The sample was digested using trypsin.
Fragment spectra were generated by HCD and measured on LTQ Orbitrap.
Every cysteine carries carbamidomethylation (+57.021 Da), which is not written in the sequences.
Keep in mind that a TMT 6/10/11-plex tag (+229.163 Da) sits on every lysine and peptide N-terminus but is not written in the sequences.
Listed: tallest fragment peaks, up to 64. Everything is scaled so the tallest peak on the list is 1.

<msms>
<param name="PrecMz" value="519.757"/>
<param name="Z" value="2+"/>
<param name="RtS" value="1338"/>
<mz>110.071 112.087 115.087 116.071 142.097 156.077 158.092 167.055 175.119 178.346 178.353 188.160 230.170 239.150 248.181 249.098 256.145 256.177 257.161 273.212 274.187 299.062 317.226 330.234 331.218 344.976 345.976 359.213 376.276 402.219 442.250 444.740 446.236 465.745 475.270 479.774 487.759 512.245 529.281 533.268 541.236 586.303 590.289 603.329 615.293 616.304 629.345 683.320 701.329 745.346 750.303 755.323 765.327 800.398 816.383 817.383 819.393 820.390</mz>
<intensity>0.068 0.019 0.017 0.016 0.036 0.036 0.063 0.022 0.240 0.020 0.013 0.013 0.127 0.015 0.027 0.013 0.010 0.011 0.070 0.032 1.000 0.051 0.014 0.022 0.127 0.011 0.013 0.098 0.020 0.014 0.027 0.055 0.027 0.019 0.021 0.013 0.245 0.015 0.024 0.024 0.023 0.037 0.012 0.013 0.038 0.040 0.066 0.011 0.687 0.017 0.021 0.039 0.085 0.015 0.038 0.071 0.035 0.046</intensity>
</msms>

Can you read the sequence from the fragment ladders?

The 2+ precursor at m/z 519.757 corresponds to a neutral mass of 1037.499 Da.

y series read C-terminus first; origin at water plus a proton (19.018):
y1 175.119: +156.101 = R
y2 274.187: +99.068 = V
y4 446.236: +172.049 = perhaps D + G (order unknown)
y5 533.268: +87.032 = S
The gap from the last y ion to the whole peptide (MH+) is 505.24, which corresponds to perhaps E + M(+15.99), after taking off the terminal +229.16 (order unknown)

b ladder as read from the N-terminus, with a proton (1.007) as the base:
b1 359.213: +358.206 = E with the terminal +229.16
b 765.327: +406.114 = an unassigned stretch
Last b -> MH+ - H2O (whole peptide): 255.17 = perhaps R + V (order unknown)

b 359.213 plus y 533.268 differs from the neutral mass plus two protons by 147.03 = M(+15.99)

Together the steps give EM(ox)S(172.049 Da)VR, with each open stretch written as its mass.

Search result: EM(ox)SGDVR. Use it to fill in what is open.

172.049: GD, 172.048 by calculation
The whole peptide comes to 1037.501 Da, against 1037.499 measured.

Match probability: 99%
Ion assignments: immonium R-NH3 (112.087) | y1-NH3 (158.092) | y1 (175.119) | whole tag (230.170) | y2-H2O (256.177) | y2-NH3 (257.161) | y2 (274.187) | a1 (331.218) | b1 (359.213) | b2-CH4SO (442.250) | y4 (446.236) | precursor-CH4SO^2+ (487.759) | b3-CH4SO (529.281) | y5 (533.268) | b4-CH4SO (586.303) | y6-CH4SO (616.304) | b5-CH4SO (701.329) | b5 (765.327) | b6-CH4SO (800.398)